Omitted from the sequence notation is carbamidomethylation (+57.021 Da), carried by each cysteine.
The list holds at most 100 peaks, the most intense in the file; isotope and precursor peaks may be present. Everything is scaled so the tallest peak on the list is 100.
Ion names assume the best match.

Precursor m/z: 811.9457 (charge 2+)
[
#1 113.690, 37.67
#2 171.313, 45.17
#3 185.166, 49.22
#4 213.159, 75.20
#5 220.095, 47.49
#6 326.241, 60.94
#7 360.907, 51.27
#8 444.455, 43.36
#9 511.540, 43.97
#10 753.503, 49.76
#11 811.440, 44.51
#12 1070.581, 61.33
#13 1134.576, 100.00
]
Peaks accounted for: 1134.576 -> y10, 213.159 -> b2, 326.241 -> b3, 1070.581 -> y10-CH4SO, 185.166 -> a2
Ranking:
1. VILYPLNTESAM(ox)KK (prob. 0.60)
Observed mass: 1621.877 Da

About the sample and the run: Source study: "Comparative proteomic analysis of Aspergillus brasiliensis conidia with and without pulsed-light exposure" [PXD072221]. Organism of origin: Aspergillus brasiliensis CBS 101740. Recorded for this sample: strain: CBS 101740; material: conidia; treatment: pulsed light; dose: 1.24 J/cm2. Proteolytic enzyme: trypsin. Source instrument: Q Exactive HF.